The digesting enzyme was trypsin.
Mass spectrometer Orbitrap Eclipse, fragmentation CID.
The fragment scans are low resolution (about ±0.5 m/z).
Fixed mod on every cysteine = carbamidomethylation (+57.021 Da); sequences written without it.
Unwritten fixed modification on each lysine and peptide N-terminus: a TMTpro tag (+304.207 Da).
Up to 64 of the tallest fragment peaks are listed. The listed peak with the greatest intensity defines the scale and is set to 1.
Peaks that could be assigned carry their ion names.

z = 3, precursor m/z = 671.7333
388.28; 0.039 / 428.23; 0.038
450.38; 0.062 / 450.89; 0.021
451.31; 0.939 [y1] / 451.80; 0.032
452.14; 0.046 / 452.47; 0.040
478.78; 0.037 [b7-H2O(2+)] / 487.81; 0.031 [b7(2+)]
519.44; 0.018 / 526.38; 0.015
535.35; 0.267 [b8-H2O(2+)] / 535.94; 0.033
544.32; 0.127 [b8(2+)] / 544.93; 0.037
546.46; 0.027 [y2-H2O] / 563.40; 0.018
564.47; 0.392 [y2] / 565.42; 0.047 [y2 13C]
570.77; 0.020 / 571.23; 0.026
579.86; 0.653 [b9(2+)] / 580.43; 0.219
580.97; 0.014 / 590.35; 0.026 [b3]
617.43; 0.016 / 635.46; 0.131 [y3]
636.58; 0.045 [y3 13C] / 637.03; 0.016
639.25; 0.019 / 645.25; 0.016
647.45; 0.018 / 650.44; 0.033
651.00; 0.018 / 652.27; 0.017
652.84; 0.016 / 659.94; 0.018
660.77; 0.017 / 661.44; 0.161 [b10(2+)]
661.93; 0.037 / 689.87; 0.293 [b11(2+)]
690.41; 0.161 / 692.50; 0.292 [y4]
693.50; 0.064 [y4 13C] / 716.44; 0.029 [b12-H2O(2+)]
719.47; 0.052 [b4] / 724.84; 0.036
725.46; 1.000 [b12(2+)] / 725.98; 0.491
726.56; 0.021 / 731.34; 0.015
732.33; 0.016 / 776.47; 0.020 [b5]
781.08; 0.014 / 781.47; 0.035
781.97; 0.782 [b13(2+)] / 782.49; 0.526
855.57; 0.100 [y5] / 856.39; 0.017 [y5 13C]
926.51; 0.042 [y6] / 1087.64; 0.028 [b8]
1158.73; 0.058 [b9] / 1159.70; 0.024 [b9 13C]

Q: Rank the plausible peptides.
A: {"TLAEGPTLAYGALK": 0.99}

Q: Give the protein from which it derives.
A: Enoyl-CoA hydratase (KY5_5250c, A0A291QFD4), residues 204 to 217.

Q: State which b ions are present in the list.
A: b3, b4, b5, b7, b8, b9, b10, b11, b12 and b13.